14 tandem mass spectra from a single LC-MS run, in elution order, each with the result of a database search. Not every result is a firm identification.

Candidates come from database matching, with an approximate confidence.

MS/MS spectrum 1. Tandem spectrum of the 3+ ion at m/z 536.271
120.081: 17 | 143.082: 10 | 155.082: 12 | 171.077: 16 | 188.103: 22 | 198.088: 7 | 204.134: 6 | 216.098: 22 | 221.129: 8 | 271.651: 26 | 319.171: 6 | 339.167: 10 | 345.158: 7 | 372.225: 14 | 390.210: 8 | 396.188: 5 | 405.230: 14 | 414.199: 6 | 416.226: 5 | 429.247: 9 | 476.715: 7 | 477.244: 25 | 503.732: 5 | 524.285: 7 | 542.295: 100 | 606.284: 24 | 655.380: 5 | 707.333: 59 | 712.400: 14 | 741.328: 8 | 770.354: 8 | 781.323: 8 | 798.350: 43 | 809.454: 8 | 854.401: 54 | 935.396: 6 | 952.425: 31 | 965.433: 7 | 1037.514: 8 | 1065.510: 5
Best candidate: NGERGGP(ox)GGPGLP(ox)GPAGK (very weak, 35%) / another sequence or form (moderate, 65%)
Assignments: 143.082 is int. GP(ox)-CO, 155.082 is int. GP, 171.077 is int. GP(ox), 204.134 is y2, 271.651 is y6²⁺, 339.167 is int. P(ox)GPA, 372.225 is y4, 396.188 is int. P(ox)GPAG, 405.230 is y9²⁺, 429.247 is y5, 476.715 is b11²⁺, 542.295 is y6, 655.380 is y7, 712.400 is y8, 741.328 is b8, 770.354 is a9, 781.323 is b9-NH3, 798.350 is b9, 809.454 is y9, 935.396 is b11-NH3, 952.425 is b11, 1037.514 is a12, 1065.510 is b12

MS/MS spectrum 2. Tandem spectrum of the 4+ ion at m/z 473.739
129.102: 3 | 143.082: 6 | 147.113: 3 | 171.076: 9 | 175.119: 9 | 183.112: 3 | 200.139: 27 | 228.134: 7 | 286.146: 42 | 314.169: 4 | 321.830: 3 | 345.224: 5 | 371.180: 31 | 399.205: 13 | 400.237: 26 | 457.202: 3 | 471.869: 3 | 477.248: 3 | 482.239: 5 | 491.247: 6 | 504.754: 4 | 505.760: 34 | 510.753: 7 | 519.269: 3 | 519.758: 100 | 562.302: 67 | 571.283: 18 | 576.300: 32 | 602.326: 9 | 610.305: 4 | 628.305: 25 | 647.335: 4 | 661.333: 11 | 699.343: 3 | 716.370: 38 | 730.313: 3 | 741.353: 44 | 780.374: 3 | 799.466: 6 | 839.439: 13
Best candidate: RGARGEP(ox)GPSGLP(ox)GPP(ox)GER (very weak, 35%) / another sequence or form (moderate, 65%)
Assignments: 143.082 is int. P(ox)G-CO, 171.076 is int. P(ox)G, 175.119 is y1, 286.146 is y5²⁺, 314.169 is b6²⁺, 371.180 is y7²⁺, 399.205 is b8²⁺, 457.202 is y4-NH3, 482.239 is b10-H2O²⁺, 491.247 is b10²⁺, 510.753 is b11-H2O²⁺, 519.758 is b11²⁺, 571.283 is y5, 576.300 is b12²⁺, 610.305 is b6-NH3, 628.305 is y6, 661.333 is b14²⁺, 741.353 is y7, 780.374 is b8-NH3

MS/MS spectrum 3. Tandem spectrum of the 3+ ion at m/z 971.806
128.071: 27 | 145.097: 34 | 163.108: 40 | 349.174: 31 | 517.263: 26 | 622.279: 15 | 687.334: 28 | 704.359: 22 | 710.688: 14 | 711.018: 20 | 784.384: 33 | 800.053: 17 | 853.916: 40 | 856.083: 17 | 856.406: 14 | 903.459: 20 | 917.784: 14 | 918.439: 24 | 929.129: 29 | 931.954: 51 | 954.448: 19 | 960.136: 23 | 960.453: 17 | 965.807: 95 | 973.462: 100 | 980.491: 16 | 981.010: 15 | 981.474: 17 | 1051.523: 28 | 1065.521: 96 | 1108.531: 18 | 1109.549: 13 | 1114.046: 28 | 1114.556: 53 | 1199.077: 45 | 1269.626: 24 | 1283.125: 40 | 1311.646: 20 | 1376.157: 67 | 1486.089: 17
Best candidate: unidentified

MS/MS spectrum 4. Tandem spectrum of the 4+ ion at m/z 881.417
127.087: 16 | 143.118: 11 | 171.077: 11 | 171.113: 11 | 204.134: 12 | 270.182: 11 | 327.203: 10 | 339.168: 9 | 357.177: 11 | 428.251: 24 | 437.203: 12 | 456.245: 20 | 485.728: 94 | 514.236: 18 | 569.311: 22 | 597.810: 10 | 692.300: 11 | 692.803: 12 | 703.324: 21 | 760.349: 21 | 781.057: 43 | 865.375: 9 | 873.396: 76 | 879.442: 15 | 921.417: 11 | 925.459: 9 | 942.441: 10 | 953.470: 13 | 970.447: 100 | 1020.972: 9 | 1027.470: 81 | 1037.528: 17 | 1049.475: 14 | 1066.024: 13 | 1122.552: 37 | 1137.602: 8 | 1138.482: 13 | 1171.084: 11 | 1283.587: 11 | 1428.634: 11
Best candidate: GQAGEP(ox)GIAGFKGDQGPKGETGP(ox)AGPQGAP(ox)GP(ox)AGEEGK (very weak, 15%) / GQAGEP(ox)GIAGFKGDQGP(ox)KGETGPAGPQGAP(ox)GP(ox)AGEEGK (very weak, 10%) / another sequence or form (moderate, 75%)
Assignments for the first candidate: 204.134 is y2, 339.168 is int. P(ox)AGP, 437.203 is y9²⁺, 703.324 is y7, 760.349 is y8, 873.396 is y9, 970.447 is y21²⁺, 1283.587 is y14

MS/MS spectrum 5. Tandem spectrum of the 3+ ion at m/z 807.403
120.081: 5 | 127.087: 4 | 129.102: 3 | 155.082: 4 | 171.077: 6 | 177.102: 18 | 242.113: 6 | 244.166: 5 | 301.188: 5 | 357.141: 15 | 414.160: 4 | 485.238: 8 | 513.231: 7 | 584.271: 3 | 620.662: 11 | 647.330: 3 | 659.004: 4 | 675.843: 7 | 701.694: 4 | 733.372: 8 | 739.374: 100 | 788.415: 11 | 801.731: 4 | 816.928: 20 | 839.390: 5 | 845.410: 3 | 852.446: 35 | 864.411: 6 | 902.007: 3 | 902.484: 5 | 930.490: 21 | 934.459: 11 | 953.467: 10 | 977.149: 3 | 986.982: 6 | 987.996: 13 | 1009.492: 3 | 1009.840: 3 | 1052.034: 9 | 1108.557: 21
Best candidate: GFP(ox)GADGVAGPKGPSGERGAP(ox)GPAGPK (very weak, 35%) / another sequence or form (moderate, 65%)
Assignments: 120.081 is imm(F), 127.087 is int. GP-CO, 129.102 is y1-H2O, 155.082 is int. GP, 171.077 is int. P(ox)G, 177.102 is a2, 242.113 is int. P(ox)GA, 244.166 is y2, 301.188 is y3, 357.141 is int. P(ox)GAD, 414.160 is int. P(ox)GADG, 513.231 is int. P(ox)GADGV, 647.330 is y14²⁺, 675.843 is y15²⁺, 701.694 is y24³⁺, 739.374 is y25³⁺, 788.415 is y17²⁺, 801.731 is prec-NH3³⁺, 816.928 is y18²⁺, 852.446 is y19²⁺, 930.490 is y21²⁺, 987.996 is y22²⁺, 1052.034 is y24²⁺, 1108.557 is y25²⁺

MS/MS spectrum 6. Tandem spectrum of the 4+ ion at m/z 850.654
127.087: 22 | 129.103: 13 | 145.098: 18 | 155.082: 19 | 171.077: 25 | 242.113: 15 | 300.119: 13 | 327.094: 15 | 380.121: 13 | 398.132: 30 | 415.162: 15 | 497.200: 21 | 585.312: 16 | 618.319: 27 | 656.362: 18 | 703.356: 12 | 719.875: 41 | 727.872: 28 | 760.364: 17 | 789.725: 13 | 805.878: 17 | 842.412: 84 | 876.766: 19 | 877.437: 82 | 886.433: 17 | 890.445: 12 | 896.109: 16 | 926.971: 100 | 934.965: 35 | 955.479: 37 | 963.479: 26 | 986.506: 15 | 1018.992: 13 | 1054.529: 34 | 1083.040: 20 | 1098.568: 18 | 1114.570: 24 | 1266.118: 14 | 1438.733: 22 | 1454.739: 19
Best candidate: GNDGAVGAAGPP(ox)GPTGPTGPP(ox)GFP(ox)GAVGAKGEAGPQGAR (very weak, 30%) / another sequence or form (moderate, 70%)
Assignments: 127.087 is int. GP-CO, 155.082 is int. GP, 171.077 is int. P(ox)G, 242.113 is int. P(ox)GA, 327.094 is b4-NH3, 398.132 is b5-NH3, 415.162 is b5, 497.200 is b6-NH3, 585.312 is y6, 618.319 is y20³⁺, 703.356 is y23³⁺, 719.875 is y16²⁺, 842.412 is y9, 877.437 is y29³⁺, 926.971 is y20²⁺, 955.479 is y21²⁺, 1054.529 is y23²⁺, 1083.040 is y24²⁺, 1098.568 is y12, 1438.733 is y16

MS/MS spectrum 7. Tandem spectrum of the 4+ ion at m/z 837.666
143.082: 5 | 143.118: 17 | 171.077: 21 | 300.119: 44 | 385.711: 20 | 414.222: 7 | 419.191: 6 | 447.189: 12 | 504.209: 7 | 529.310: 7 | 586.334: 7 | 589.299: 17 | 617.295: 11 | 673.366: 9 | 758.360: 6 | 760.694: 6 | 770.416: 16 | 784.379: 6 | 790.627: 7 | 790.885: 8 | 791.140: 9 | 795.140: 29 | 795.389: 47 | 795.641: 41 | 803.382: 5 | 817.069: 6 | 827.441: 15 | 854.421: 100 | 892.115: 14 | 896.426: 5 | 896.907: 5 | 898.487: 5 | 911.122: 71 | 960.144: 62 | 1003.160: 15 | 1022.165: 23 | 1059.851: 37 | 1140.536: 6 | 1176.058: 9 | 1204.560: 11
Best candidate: GLP(ox)GEFGLP(ox)GPAGPRGERGTP(ox)GESGAAGPSGPIGSR (very weak, 30%) / another sequence or form (moderate, 70%)
Assignments: 143.082 is int. AA, 143.118 is a2, 171.077 is int. P(ox)G, 300.119 is int. P(ox)GE, 385.711 is y8²⁺, 414.222 is y9²⁺, 447.189 is int. P(ox)GEF, 504.209 is int. P(ox)GEFG, 529.310 is y5, 586.334 is y6, 589.299 is a6, 617.295 is b6, 673.366 is y7, 770.416 is y8, 795.140 is y34⁴⁺, 795.389 is y34⁴⁺ iso1, 795.641 is y34⁴⁺ iso2, 827.441 is y9, 854.421 is y28³⁺, 892.115 is y29³⁺, 911.122 is y30³⁺, 960.144 is y31³⁺, 1003.160 is y32³⁺, 1022.165 is y33³⁺, 1059.851 is y34³⁺

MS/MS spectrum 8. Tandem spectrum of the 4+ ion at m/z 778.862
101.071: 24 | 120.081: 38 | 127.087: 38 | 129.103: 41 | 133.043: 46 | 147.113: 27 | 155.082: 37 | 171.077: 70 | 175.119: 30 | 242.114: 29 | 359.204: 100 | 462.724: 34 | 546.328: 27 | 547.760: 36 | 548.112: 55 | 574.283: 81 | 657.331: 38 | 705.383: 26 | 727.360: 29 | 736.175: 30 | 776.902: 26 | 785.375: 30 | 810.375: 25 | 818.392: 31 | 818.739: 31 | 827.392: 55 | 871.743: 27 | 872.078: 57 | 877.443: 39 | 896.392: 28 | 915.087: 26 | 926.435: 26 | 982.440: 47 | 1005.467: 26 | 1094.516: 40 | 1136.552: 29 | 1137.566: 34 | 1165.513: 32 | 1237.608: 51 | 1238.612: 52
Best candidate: SGNC(cam)YLDIRPRGDN(deam)GDTAC(cam)SNEIGVGVSK (weak, 50%) / SGN(deam)C(cam)YLDIRPRGDNGDTAC(cam)SNEIGVGVSK (very weak, 10%) / another sequence or form (weak, 40%)
Assignments for the first candidate: 129.103 is y1-H2O, 133.043 is imm(C(cam)), 147.113 is y1, 546.328 is y6, 810.375 is b14²⁺, 896.392 is b16²⁺, 982.440 is b18²⁺

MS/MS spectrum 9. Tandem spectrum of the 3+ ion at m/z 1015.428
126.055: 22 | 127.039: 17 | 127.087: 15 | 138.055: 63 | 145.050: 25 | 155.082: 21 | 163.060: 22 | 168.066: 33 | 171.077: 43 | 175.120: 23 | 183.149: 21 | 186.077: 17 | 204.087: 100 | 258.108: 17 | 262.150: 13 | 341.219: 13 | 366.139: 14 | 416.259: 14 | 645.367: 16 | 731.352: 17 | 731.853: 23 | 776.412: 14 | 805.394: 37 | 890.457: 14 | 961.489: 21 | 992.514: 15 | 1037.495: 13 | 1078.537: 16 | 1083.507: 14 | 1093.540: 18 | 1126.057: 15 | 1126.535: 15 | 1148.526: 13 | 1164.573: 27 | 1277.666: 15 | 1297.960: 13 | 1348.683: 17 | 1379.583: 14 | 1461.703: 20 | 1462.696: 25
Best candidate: GTQC(cam)EDIN(deam)EC(cam)EVFPGVC(cam)KN(deam)GLC(cam)VNSR (weak, 45%) / another sequence or form (weak, 55%)
Assignments: 175.120 is y1, 262.150 is y2, 731.352 is y13²⁺, 731.853 is y13²⁺ iso1, 805.394 is y7, 1379.583 is y23²⁺, 1461.703 is y13, 1462.696 is y13 iso1

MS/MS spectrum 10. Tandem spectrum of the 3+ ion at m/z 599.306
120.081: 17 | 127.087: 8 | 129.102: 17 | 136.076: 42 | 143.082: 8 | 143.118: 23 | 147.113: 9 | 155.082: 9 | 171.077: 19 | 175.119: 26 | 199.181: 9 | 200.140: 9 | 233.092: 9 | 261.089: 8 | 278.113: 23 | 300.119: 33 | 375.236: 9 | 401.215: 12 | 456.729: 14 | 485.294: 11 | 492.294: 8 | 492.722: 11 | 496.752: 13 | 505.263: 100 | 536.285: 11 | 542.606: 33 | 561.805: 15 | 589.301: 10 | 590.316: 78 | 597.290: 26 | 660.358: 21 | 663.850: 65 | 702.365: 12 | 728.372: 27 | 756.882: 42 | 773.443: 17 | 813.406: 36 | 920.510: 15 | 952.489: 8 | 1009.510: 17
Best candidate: GLP(ox)GEFGLP(ox)GPAGPRGER (weak, 55%) / GLP(ox)GEFGLPGP(ox)AGPRGER (very weak, 10%) / GLP(ox)GEFGLPGPAGP(ox)RGER (very weak, 10%) / another sequence or form (very weak, 25%)
Assignments for the first candidate: 120.081 is imm(F), 127.087 is int. GP-CO, 143.082 is int. P(ox)G-CO, 143.118 is a2, 155.082 is int. GP, 171.077 is int. P(ox)G, 175.119 is y1, 300.119 is int. P(ox)GE, 496.752 is y10-NH3²⁺, 505.263 is y10²⁺, 542.606 is y16³⁺, 561.805 is y11²⁺, 590.316 is y12²⁺, 663.850 is y13²⁺, 728.372 is y14²⁺, 756.882 is y15²⁺, 813.406 is y16²⁺, 1009.510 is y10

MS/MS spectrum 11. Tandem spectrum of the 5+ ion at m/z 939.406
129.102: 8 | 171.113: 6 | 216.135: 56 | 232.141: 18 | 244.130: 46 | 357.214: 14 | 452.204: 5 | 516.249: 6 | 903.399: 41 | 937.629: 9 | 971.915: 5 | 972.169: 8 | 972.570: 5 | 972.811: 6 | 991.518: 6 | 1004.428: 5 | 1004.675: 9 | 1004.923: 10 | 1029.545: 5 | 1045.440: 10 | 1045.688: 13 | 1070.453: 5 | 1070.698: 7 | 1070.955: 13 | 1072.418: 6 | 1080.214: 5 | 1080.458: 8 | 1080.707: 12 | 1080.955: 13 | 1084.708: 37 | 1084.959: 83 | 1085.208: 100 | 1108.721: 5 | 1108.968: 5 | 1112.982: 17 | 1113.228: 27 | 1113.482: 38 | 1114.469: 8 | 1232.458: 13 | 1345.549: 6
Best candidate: NLIGTYMC(cam)IC(cam)GP(ox)GYQ(deam)RRPDGEGC(cam)IDENEC(cam)QTKPGIC(cam)EN(deam)GR (very weak, 25%) / NLIGTYM(ox)C(cam)IC(cam)GPGYQRRPDGEGC(cam)IDENEC(cam)QTKPGIC(cam)EN(deam)GR as its M+1 isotope (very weak, 15%) / another sequence or form (weak, 60%)
Assignments for the first candidate: 232.141 is y2, 452.204 is y8²⁺, 516.249 is y9²⁺, 903.399 is y8

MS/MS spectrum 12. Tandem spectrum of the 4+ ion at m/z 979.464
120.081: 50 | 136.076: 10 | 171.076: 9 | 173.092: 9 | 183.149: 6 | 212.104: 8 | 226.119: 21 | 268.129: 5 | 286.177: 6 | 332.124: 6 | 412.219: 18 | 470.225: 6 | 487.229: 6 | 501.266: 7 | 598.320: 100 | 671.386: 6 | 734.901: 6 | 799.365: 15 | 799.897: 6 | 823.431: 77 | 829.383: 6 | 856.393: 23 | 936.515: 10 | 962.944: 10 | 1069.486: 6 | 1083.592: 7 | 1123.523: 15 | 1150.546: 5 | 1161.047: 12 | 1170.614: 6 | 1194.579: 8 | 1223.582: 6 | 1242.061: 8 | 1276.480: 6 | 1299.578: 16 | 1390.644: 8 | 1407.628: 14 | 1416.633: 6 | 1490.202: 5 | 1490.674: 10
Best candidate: GRTGDSGPAGPP(ox)GPP(ox)GPP(ox)GPP(ox)GPPSGGYDFSFLPQPPQEK (very weak, 35%) / another sequence or form (moderate, 65%)
Assignments: 120.081 is imm(F), 136.076 is imm(Y), 171.076 is int. P(ox)G, 226.119 is int. PQ, 268.129 is int. GPP(ox), 412.219 is y7²⁺, 487.229 is b5, 501.266 is y4, 598.320 is y5, 799.365 is b9, 823.431 is y7, 829.383 is b19²⁺, 856.393 is b10, 936.515 is y8, 962.944 is b22²⁺, 1083.592 is y9, 1123.523 is b13, 1170.614 is y10, 1242.061 is b28²⁺, 1299.578 is b29²⁺, 1390.644 is b16, 1407.628 is b31-H2O²⁺, 1416.633 is b31²⁺

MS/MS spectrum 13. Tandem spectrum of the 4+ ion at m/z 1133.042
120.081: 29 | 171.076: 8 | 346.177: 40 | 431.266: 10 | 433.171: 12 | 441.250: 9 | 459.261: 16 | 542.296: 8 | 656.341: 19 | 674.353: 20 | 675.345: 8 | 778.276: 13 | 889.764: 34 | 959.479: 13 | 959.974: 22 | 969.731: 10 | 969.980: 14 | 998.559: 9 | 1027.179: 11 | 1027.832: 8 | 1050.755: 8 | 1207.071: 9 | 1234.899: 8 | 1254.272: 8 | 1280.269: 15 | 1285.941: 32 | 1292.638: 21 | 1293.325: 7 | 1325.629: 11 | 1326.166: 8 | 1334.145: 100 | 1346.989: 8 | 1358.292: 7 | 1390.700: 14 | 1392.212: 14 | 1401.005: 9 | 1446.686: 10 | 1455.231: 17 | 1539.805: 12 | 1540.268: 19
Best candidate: TPFITNPGYDTEN(deam)GIQLPGTTHQQPSVGQQMIFEEHGFRR (very weak, 30%) / TPFITNPGYDTENGIQ(deam)LPGTTHQQPSVGQQMIFEEHGFRR (very weak, 20%) / TPFITNPGYDTENGIQLPGTTHQQPSVGQQMIFEEHGFRR as its M+1 isotope (very weak, 5%) / another sequence or form (weak, 45%)
Assignments for the first candidate: 120.081 is imm(F), 346.177 is b3, 431.266 is a4, 433.171 is int. PGYD, 441.250 is b4-H2O, 459.261 is b4, 542.296 is b5-H2O, 656.341 is b6-H2O, 674.353 is b6, 889.764 is y23³⁺, 959.479 is y16²⁺, 959.974 is y16²⁺ iso1, 1285.941 is y34³⁺, 1325.629 is y23-NH3²⁺, 1334.145 is y23²⁺, 1390.700 is y24²⁺

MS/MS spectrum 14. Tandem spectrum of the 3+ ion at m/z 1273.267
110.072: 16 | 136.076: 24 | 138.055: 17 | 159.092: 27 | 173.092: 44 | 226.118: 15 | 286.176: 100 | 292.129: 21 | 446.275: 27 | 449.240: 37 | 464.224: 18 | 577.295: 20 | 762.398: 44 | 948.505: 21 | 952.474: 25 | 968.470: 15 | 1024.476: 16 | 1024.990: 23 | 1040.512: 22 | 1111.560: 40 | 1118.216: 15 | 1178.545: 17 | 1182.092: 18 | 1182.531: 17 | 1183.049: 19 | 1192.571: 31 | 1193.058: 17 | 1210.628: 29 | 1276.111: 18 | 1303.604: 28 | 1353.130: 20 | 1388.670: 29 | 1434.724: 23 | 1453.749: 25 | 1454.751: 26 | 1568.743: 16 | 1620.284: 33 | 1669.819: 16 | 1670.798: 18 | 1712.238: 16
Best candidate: TAIYQPQ(deam)THPQPAPYGHC(cam)VTDSGVVYSVGMQWLK as its M+1 isotope (moderate, 70%) / TAIYQ(deam)PQTHPQPAPYGHC(cam)VTDSGVVYSVGMQWLK as its M+1 isotope (very weak, 20%) / another sequence or form (very weak, 10%)
Assignments for the first candidate: 110.072 is imm(H), 136.076 is imm(Y), 159.092 is imm(W), 173.092 is b2, 226.118 is int. QP, 286.176 is b3, 292.129 is int. YQ, 446.275 is y3, 449.240 is b4, 464.224 is int. THPQ, 577.295 is b5, 762.398 is y6, 948.505 is y8, 1024.476 is b9-NH3, 1024.990 is y18-NH3²⁺, 1111.560 is y9, 1182.531 is b21²⁺, 1183.049 is y21-H2O²⁺, 1210.628 is y10, 1276.111 is y23²⁺, 1388.670 is y25²⁺, 1453.749 is y13, 1454.751 is y13 iso1, 1669.819 is y15

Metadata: Sample source (organism): Mus musculus. Recorded for this sample: material: extracellular matrix deposited by neonatal dermal fibroblasts; genotype: wild type; extract: decellularized matrix, urea solubilized, deglycosylated, Lys-C/trypsin digest. The proteins underwent trypsin digestion. The data come from LTQ Orbitrap Velos.